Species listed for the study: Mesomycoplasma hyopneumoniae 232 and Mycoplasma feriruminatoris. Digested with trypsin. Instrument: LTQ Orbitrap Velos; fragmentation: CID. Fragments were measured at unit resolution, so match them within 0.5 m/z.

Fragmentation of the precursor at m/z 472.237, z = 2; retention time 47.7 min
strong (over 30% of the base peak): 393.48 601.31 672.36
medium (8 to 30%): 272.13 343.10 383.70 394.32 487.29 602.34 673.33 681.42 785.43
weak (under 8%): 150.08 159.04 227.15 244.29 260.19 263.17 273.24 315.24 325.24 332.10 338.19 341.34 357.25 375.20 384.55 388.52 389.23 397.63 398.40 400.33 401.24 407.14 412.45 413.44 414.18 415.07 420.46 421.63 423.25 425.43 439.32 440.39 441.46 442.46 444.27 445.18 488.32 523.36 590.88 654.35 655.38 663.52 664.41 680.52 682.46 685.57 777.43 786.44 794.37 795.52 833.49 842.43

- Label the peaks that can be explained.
  y(1) (150.08) | b(2) (159.04) | y(2) (263.17) | b(3) (272.13) | a(4) (315.24) | b(4)-H2O (325.24) | b(4) (343.10) | y(7)++ (393.48) | y(3) (400.33) | b(5)-H2O (439.32) | y(4) (487.29) | y(4) iso1 (488.32) | y(5) (601.31) | y(5) iso1 (602.34) | y(6)-H2O (654.35) | y(6) (672.36) | y(6) iso1 (673.33) | b(7) (681.42) | b(7) iso1 (682.46) | b(8)-NH3 (777.43) | y(7) (785.43) | y(7) iso1 (786.44) | b(8) (794.37) | b(8) iso1 (795.52) | y(8) (842.43)

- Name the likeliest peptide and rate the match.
  TGIANSHLM
Est. probability: 0.95